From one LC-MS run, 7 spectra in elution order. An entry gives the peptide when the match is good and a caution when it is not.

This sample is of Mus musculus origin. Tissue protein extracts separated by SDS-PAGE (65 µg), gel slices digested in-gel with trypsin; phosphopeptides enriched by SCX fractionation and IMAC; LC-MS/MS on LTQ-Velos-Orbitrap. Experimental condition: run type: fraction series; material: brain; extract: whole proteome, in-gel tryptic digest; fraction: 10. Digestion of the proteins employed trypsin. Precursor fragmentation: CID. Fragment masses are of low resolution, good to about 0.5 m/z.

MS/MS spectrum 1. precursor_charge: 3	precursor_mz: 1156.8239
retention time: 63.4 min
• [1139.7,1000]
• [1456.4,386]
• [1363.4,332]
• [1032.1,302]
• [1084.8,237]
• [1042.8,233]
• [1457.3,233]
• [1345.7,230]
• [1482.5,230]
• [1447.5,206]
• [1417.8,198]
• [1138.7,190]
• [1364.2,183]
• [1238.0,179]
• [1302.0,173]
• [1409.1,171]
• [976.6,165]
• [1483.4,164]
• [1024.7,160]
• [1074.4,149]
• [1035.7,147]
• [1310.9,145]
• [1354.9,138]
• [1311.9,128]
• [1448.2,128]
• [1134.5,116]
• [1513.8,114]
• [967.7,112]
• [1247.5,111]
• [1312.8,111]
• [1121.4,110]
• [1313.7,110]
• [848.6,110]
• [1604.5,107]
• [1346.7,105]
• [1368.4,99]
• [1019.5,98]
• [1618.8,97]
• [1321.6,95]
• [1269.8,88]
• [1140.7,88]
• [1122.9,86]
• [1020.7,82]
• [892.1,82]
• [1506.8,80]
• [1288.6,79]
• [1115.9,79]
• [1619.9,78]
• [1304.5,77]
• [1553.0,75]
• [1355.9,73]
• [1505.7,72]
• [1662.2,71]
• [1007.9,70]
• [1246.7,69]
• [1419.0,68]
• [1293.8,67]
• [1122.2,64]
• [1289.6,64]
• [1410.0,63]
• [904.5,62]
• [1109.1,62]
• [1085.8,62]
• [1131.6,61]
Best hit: DNLTLWTSDM[Oxidation]QGDGEEQN[Deamidated]KEALQDVEDENQ [tentative, 45%]; or DNLTLWTSDM[Oxidation]QGDGEEQ[Deamidated]NKEALQDVEDENQ [doubtful, 20%]; or DNLTLWTSDM[Oxidation]QGDGEEQNKEALQ[Deamidated]DVEDENQ [doubtful, 5%]
The peaks do not settle the modification site.
Neutral mass: 3467.450 Da
Explained peaks, assuming the first:
848.6: y7
976.6: y8
1074.4: y19++
1138.7: y20++
1247.5: b22++
1269.8: y22++
1310.9: b23++
1321.6: b11
1363.4: y24++
1417.8: y12
1456.4: y25++

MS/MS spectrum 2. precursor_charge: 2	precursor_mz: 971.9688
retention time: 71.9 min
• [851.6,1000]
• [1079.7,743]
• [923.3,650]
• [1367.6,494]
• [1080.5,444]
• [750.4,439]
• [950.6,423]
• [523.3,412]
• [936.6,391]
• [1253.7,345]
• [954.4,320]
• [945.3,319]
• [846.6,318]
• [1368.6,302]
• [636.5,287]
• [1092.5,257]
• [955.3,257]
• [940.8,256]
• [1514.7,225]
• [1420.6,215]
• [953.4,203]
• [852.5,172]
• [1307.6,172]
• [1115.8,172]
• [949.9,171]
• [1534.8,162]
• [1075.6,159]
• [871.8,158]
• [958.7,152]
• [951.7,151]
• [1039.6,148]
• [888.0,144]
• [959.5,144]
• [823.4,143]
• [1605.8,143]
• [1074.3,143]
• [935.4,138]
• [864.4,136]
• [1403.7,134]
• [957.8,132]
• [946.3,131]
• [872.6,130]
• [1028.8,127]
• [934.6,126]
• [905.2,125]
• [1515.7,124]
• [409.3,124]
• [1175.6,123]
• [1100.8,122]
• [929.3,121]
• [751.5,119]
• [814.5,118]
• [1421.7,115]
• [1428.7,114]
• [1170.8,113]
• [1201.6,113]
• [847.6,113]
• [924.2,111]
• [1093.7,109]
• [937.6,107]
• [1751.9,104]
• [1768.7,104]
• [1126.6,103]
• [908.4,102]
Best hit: SLDLFNC[Propionamide]EVTNLNAYR [fairly confident, 90%]
Formula: C84H131N23O28S
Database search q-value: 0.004
Neutral mass: 1941.923 Da
Explained peaks:
409.3: y3
523.3: y4
636.5: y5
750.4: y6
751.5: y6 M+1
814.5: y13++
851.6: y7
852.5: y7 M+1
864.4: b7
950.6: y8
951.7: y8 M+1
1075.6: b9-NH3
1079.7: y9
1080.5: y9 M+1
1092.5: b9
1093.7: b9 M+1
1175.6: b10-H2O
1253.7: y10
1307.6: b11
1367.6: y11
1368.6: y11 M+1
1403.7: b12-NH3
1420.6: b12
1421.7: b12 M+1
1514.7: y12
1515.7: y12 M+1
1534.8: b13
1605.8: b14
1751.9: b15-NH3
1768.7: b15

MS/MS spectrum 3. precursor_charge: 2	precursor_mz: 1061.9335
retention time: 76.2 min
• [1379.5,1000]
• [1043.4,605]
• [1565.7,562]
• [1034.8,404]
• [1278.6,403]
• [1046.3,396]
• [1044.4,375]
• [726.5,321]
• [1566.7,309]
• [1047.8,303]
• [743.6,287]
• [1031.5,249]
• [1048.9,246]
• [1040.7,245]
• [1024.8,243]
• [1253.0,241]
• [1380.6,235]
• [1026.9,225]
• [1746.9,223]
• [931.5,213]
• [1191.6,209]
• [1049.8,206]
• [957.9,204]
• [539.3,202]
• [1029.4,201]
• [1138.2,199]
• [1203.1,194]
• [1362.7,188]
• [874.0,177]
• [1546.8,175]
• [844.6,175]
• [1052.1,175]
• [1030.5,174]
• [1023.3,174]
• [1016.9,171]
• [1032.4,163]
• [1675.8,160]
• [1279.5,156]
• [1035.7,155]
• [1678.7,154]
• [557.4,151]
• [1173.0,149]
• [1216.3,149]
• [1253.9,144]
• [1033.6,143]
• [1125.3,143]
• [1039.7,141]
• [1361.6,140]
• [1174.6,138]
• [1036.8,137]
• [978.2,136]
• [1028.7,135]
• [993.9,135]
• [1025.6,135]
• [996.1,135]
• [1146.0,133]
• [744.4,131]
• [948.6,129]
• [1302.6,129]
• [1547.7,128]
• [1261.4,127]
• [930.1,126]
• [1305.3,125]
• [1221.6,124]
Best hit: DNLTLWTSDQQDEEAGEGN with an M+1 precursor [leaning, 80%]
Neutral mass: 2121.852 Da (M+1 peak)
Explained peaks:
539.3: b5-H2O
557.4: b5
726.5: b6-NH3
743.6: b6
744.4: b6 M+1
844.6: b7
931.5: b8
948.6: y9
1046.3: b9
1174.6: b10
1191.6: y11
1278.6: y12
1279.5: y12 M+1
1302.6: b11
1361.6: y13-H2O
1379.5: y13
1380.6: y13 M+1
1546.8: b13
1547.7: b13 M+1
1565.7: y14
1566.7: y14 M+1
1675.8: b14
1678.7: y15
1746.9: b15

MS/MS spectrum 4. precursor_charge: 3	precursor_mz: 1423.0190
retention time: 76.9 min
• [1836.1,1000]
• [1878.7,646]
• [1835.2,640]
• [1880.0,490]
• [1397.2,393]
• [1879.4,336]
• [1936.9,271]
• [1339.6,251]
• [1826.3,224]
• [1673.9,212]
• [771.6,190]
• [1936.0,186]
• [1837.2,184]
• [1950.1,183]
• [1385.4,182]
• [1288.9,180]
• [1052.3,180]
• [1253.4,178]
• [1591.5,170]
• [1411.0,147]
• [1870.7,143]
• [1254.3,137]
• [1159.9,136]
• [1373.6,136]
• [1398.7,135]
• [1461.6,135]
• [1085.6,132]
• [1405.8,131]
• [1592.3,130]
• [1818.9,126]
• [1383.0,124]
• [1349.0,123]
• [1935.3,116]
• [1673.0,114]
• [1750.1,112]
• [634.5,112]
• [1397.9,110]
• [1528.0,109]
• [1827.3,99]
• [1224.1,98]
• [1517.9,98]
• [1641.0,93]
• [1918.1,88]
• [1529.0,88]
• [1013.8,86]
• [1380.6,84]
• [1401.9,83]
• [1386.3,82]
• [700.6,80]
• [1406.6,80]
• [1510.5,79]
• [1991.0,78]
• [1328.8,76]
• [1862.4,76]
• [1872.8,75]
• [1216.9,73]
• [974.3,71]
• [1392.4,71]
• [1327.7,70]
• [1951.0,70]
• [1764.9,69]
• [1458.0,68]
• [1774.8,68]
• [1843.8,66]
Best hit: IHFISPNIYC[Carbamidomethyl]C[Carbamidomethyl]GAGTAADTDMTTQLISSN[Deamidated]LELHSLTTGR [doubtful, 30%]; or IHFISPNIYC[Carbamidomethyl]C[Carbamidomethyl]GAGTAADTDMTTQ[Deamidated]LISSNLELHSLTTGR [doubtful, 30%]; or IHFISPNIYC[Carbamidomethyl]C[Carbamidomethyl]GAGTAADTDMTTQLISSNLELHSLTTGR with an M+1 precursor [doubtful, 20%]
Neutral mass: 4266.035 Da
Explained peaks, assuming the first:
634.5: y6
771.6: y7
1013.8: y9
1052.3: y19++
1085.6: b9
1224.1: y34+++
1253.4: y23++
1288.9: y24++
1328.8: y12
1339.6: y25++ or y37+++
1385.4: y38+++
1398.7: y13-NH3
1405.8: b11
1406.6: b11 M+1
1461.6: b27-NH3++ or b27-H2O++
1826.3: y34-H2O++
1835.2: y34++
1878.7: y35++
1935.3: y36++

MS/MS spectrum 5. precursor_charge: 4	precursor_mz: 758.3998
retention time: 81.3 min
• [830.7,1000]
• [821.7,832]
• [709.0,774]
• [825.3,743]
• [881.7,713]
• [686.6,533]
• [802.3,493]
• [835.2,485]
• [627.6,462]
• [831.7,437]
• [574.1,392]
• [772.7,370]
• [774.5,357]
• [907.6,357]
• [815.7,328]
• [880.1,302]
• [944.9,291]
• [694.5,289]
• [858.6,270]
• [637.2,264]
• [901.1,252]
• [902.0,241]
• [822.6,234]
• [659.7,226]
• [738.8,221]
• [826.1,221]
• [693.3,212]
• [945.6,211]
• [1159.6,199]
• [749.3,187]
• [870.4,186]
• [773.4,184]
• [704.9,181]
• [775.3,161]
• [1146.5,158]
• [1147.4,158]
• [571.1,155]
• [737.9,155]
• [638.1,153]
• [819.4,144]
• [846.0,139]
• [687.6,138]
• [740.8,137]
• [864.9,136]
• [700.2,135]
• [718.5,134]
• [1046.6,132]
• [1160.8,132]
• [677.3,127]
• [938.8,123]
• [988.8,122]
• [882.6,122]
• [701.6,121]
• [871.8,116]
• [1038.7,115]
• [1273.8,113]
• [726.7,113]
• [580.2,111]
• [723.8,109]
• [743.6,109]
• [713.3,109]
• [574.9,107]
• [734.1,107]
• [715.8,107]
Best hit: ELASQPDVDGFLVGGASLKPEFVDIIN[Deamidated]AK [leaning, 70%]
Neutral mass: 3029.570 Da
Explained peaks:
694.5: y12++
743.6: b15++
773.4: y7 or y14++
802.3: y15++
830.7: y16++
835.2: y24+++
880.1: y17++
1038.7: y20++
1146.5: y10
1159.6: b11
1160.8: b11 M+1

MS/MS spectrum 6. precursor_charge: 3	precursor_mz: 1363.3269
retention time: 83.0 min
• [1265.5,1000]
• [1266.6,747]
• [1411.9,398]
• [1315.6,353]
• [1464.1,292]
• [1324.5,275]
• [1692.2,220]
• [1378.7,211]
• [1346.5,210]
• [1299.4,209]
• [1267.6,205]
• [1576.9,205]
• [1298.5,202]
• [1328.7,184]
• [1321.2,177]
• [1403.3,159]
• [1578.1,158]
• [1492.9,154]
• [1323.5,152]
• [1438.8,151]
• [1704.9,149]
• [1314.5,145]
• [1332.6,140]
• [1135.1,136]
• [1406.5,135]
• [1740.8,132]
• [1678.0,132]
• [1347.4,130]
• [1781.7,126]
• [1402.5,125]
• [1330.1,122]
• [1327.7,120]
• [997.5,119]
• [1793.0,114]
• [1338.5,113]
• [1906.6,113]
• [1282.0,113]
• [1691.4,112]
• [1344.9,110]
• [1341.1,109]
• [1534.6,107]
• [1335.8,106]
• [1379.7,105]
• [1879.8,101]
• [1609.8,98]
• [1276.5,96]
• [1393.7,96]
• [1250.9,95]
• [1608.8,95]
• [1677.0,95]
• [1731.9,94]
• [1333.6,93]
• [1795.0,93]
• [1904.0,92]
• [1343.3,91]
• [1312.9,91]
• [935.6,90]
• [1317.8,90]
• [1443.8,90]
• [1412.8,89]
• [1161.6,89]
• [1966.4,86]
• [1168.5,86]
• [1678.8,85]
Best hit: AYSGSQIDILIDQGKDDEFLSN[Deamidated]GQLLPDN[Deamidated]FIAAC[Carbamidomethyl]TEK [tentative, 60%]; or AYSGSQIDILIDQGKDDEFLSN[Deamidated]GQ[Deamidated]LLPDNFIAAC[Carbamidomethyl]TEK [doubtful, 15%]; or AYSGSQIDILIDQGKDDEFLSNGQ[Deamidated]LLPDN[Deamidated]FIAAC[Carbamidomethyl]TEK [doubtful, 10%]
The peaks do not settle the modification site.
Neutral mass: 4086.959 Da
Explained peaks, assuming the first:
935.6: b9
997.5: y18++
1135.1: y20++
1161.6: b11
1276.5: b12
1298.5: b24++
1314.5: y23++
1411.9: b26++
1443.8: b14-H2O
1464.1: y26++
1492.9: y13
1678.0: y15
1678.8: y15 M+1
1691.4: y30++
1704.9: b16
1740.8: b32++
1793.0: y16
1879.8: y17

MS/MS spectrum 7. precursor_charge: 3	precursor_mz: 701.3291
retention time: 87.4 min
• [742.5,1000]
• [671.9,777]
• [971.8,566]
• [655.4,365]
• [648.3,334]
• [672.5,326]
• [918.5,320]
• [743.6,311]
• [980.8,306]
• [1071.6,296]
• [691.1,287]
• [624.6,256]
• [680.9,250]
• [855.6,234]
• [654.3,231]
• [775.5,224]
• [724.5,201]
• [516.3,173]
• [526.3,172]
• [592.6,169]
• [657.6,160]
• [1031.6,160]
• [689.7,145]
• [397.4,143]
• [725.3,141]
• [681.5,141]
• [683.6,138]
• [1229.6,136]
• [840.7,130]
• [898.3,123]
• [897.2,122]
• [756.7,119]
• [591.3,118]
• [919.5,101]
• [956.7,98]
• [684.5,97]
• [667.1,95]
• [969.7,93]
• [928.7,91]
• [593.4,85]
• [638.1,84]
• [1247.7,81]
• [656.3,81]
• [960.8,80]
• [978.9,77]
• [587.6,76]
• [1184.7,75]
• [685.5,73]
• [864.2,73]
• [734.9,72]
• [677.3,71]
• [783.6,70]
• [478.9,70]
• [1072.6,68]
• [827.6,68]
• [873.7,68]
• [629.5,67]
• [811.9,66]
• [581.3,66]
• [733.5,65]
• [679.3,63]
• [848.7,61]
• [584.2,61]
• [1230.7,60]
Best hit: AAFDDAIAE[Methyl]LDTLSEESYK [leaning, 80%]
Neutral mass: 2100.965 Da
Explained peaks:
397.4: y3
478.9: y8++
516.3: b10++
526.3: y4
591.3: b6
624.6: b12++
655.4: y5
656.3: y5 M+1
671.9: b13-H2O++
680.9: b13++
691.1: y12-H2O++
724.5: b14++
742.5: y6
743.6: y6 M+1
756.7: y13++
775.5: b8
840.7: y15-H2O++
855.6: y7
897.2: b17++
918.5: b9
919.5: b9 M+1
956.7: y8
969.7: b18-H2O++
971.8: y17-H2O++
980.8: y17++
1031.6: b10
1071.6: y9
1072.6: y9 M+1
1184.7: y10
1247.7: b12